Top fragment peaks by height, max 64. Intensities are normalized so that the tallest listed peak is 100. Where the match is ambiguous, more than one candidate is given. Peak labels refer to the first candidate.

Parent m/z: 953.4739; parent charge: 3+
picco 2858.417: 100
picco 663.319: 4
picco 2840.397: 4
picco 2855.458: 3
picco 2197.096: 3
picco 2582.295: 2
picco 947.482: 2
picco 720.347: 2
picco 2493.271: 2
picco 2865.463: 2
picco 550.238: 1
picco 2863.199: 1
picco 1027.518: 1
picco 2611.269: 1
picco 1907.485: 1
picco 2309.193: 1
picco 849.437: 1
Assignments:
y(14)^2: 849.437
y(21): 2309.193
b(6): 550.238
b(7): 663.319
b(8): 720.347
b(25): 2611.269
precursor-H2O^3: 947.482
precursor: 2858.417
Interpretation: [+26.0157]-GGHSGQLGPSSVAPSFRPEDELEHLTK - speculative, 30%; or something else - fair, 70%

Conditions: The sample was obtained from Homo sapiens. Proteins were digested with trypsin. The instrument was timsTOF Pro. Fragment m/z values are singly charged equivalents where a charge could be assigned, and as recorded otherwise.